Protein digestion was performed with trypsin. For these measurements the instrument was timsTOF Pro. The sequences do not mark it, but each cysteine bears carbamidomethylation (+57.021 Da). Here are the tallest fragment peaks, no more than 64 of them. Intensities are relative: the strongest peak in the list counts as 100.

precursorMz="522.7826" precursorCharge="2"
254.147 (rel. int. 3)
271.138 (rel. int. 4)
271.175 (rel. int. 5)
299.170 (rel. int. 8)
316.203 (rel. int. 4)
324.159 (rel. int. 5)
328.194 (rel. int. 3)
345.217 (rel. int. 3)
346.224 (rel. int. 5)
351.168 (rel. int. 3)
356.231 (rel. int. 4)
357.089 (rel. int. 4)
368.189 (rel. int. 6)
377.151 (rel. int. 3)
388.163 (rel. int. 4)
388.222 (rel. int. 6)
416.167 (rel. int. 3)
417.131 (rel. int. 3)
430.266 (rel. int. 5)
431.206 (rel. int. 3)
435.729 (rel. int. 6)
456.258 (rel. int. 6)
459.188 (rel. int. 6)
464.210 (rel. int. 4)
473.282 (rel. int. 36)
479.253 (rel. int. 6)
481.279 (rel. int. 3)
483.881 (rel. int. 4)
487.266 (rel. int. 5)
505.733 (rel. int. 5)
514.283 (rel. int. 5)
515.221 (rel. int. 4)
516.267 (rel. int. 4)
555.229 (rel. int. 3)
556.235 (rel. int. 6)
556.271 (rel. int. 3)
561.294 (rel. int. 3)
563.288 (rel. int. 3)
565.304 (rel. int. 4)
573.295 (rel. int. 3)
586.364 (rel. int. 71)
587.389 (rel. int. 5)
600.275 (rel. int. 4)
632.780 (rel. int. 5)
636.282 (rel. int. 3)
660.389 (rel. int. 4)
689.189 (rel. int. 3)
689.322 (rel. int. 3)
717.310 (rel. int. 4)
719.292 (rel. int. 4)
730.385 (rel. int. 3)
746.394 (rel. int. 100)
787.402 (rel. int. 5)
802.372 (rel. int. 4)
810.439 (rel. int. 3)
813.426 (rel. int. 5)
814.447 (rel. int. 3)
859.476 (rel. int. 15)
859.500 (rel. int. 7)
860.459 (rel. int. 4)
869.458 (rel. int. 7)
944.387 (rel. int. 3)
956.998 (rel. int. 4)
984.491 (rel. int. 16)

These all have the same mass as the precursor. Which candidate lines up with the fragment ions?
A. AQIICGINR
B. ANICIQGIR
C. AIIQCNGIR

B; ANICIQGIR. For the b and y ions, the match counts are 1 for A, 6 for B and 1 for C.

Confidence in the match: 0.99
Interpreted peaks: y4 473.282, y5 +I 586.364, y6 +C 746.394, y7 +I 859.476, y8^2 +N 487.266, b3 +ANI 299.170, y3-NH3 328.194, y4-NH3 456.258, a3 271.175, int(NIC) 388.163